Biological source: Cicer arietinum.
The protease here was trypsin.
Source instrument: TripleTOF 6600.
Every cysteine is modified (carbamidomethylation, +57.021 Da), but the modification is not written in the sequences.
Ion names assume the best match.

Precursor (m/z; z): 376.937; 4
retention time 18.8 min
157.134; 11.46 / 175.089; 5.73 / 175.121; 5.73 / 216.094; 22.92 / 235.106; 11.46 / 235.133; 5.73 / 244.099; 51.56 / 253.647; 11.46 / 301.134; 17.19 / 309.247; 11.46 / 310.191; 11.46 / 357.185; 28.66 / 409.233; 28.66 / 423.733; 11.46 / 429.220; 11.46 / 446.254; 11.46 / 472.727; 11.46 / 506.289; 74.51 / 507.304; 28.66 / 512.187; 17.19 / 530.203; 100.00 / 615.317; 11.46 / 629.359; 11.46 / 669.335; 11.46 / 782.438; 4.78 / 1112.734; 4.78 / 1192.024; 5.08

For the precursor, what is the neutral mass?
1503.719 Da, which is the difference m/z − 1.00728 multiplied by 4.

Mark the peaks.
y1 +R	175.121
y3 +PH	409.233
y4 +P	506.289
y4++	253.647
y5++ +L	310.191
b2 +HY	301.134
b4 +ND	530.203
b4-H2O	512.187

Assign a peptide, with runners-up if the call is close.
HYNDINELPPHR
Reliability: almost certain, 99%

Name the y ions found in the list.
y1, y3, y4 and y5.

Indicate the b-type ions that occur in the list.
b2 and b4.